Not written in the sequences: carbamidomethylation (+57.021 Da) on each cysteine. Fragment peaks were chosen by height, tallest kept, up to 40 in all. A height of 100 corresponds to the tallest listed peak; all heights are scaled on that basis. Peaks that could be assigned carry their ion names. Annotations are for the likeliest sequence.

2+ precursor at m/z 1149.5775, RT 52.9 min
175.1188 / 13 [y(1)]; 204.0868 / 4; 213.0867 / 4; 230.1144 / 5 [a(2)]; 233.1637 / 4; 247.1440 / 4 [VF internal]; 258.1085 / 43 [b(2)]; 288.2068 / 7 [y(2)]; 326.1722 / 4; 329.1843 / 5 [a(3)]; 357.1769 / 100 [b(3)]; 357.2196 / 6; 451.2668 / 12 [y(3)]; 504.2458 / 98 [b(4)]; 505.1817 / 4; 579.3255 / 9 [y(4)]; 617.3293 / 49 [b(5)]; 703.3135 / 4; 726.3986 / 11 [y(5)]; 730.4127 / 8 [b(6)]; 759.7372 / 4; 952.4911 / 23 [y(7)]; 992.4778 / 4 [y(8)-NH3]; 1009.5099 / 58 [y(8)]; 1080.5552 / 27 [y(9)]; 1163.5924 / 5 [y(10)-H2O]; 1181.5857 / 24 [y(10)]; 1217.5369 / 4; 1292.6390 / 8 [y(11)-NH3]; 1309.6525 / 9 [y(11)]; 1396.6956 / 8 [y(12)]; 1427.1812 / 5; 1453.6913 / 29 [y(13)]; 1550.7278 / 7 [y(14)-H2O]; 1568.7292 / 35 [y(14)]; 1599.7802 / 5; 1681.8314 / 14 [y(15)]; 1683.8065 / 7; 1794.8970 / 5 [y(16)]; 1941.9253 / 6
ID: (carb)-DVVFLIDGSQTAGPEFQYIR (confidence 90%)
Modifications: carbamylation on the N-terminus | Molecular formula: C104H156N26O33 | Precursor mass error: +3.3 ppm | Intensity explained: 91% | Backbone bonds with an ion: 17 of 19 | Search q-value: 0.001 | Order not shown by the fragments: D1-V2, P14-E15

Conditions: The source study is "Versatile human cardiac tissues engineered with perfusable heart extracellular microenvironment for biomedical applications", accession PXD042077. Species of origin: Sus scrofa domesticus. Porcine hearts decellularized and processed to ECM hydrogel; bottom-up proteomics digestion; LC-MS/MS on Q Exactive HF. Sample conditions: material: decellularized heart extracellular matrix hydrogel. Protease used: trypsin. The instrument in this experiment was Q Exactive HF; ions were fragmented by HCD.